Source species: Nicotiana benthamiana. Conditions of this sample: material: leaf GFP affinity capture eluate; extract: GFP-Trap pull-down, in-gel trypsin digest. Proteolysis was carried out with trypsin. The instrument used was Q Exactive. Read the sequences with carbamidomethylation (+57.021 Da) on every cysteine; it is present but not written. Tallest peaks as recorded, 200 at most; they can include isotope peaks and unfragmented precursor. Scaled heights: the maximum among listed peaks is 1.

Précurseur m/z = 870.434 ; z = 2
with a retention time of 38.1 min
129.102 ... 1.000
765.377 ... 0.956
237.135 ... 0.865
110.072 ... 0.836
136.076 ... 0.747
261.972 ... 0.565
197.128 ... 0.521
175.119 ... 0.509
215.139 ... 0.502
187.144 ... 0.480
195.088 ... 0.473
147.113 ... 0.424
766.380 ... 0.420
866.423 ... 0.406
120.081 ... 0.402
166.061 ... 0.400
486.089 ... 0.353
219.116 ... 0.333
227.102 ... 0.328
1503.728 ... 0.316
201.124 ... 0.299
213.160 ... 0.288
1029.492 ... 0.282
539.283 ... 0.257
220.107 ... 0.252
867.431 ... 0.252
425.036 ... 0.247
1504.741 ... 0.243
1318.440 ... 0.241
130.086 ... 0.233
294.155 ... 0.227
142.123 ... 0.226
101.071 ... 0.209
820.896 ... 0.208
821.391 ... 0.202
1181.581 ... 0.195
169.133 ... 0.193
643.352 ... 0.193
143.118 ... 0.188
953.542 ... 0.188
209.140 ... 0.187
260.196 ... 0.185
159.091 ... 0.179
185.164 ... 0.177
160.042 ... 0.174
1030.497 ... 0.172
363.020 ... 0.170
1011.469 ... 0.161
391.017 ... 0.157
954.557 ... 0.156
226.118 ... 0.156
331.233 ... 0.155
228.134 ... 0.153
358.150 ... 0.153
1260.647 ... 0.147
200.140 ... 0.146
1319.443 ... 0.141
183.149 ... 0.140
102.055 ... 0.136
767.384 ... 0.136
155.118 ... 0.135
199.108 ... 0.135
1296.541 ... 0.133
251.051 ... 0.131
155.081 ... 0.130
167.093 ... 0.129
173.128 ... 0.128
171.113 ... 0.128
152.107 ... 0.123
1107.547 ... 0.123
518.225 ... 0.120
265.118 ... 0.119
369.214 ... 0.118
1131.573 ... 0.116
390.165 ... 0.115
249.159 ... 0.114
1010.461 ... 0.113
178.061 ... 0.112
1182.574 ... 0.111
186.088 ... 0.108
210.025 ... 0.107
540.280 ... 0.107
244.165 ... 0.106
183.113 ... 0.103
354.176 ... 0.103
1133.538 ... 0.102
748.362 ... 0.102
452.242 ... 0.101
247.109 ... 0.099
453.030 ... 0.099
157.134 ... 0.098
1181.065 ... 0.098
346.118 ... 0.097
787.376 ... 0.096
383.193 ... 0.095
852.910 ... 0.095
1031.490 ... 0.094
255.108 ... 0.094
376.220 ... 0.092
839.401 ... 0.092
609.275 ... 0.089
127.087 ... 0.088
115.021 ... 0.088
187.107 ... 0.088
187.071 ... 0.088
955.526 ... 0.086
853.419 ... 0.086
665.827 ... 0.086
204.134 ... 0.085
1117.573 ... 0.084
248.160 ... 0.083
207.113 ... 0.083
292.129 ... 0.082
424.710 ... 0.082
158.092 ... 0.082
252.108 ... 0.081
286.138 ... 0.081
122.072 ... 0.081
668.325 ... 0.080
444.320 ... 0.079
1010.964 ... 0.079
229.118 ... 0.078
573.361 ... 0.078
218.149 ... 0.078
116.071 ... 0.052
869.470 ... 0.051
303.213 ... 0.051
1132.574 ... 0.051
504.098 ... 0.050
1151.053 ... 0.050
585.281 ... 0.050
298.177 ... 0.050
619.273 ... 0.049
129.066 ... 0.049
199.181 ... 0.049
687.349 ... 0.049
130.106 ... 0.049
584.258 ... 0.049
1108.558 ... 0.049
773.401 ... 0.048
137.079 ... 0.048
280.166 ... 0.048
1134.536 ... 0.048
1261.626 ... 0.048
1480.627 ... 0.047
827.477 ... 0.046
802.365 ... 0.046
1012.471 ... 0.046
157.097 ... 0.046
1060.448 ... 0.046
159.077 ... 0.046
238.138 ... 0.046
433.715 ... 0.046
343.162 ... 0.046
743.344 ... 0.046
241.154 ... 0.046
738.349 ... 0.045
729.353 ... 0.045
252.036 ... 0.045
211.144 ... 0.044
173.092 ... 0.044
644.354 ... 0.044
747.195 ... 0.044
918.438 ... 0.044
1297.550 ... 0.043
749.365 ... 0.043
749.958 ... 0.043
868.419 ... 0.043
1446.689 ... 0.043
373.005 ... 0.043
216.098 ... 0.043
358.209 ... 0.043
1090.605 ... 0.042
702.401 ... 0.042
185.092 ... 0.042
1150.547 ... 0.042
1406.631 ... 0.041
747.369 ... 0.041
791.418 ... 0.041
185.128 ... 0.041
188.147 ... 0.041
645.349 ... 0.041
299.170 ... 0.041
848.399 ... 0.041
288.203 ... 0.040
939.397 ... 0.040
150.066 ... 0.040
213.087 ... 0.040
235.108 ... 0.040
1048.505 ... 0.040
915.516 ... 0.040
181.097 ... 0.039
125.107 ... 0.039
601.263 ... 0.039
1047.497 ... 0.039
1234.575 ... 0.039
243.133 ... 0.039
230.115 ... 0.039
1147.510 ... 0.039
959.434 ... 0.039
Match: VHGWETDNVEEIALK
Est. probability: 99%
Could also be: n/a
PTMs: none
Formula: C77H118N20O26
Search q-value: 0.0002
Precursor neutral mass: 1738.853 Da
Order not shown by the fragments: W4-E5, T6-D7
Identified fragments: 102.055 immonium E, 110.072 immonium H, 129.102 y1-H2O, 130.086 y1-NH3, 130.106 y1-H2O+i, 147.113 y1, 159.091 immonium W, 209.140 a2, 237.135 b2, 238.138 b2+i, 260.196 y2, 294.155 b3, 331.233 y3, 444.320 y4, 573.361 y5, 584.258 b10^2, 609.275 b5, 702.401 y6, 820.896 y14^2, 821.391 y14^2+i, 915.516 y8, 939.397 b8, 1131.573 y10, 1132.574 y10+i, 1296.541 b11, 1297.550 b11+i, 1446.689 y12, 1503.728 y13, 1504.741 y13+i